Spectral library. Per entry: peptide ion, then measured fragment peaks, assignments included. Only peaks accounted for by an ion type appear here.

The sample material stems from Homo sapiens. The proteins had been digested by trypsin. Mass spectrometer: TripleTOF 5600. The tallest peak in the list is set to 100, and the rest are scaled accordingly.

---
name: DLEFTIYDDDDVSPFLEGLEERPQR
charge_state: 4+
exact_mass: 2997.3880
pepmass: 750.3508
mz: [86.10, 136.08, 201.12, 229.12, 245.13, 358.15, 490.93, 492.76, 556.33, 557.29, 588.27, 606.27, 613.83, 685.36, 687.36, 735.88, 779.40, 797.39, 828.93, 886.45, 943.97, 967.48, 1001.47, 1059.00, 1209.63]
h: [26, 26, 54, 46, 15, 20, 15, 25, 19, 28, 41, 16, 26, 16, 42, 100, 97, 22, 62, 42, 21, 29, 15, 40, 19]
annotation: ["immonium L/I", "immonium Y", "a2", "b2", "int. PF", "b3", "y12^3+", "y8^2+", "y4", "y9^2+", "b5-18", "b5", "y10^2+", "y5", "y11^2+", "y12^2+", "y13^2+", "y6-17", "y14^2+", "y15^2+", "y16^2+", "y8-17", "y17^2+", "y18^2+", "y10-17"]
Assignment confidence: high, 99%